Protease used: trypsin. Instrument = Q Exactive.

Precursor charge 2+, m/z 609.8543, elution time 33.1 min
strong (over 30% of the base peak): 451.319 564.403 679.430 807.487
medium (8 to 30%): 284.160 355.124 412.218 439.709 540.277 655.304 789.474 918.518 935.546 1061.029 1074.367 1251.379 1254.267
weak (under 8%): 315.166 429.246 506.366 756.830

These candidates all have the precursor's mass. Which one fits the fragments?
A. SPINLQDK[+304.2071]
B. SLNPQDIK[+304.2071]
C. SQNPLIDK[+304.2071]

The answer is B. Count of matched b and y ions: 3 for A, 8 for B and 3 for C.

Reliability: 99%
Explained peaks: y1 451.319, y3 679.430, y2 564.403, y4 807.487, y4-H2O 789.474, b4 412.218, b6 655.304, b5 540.277, b3 315.166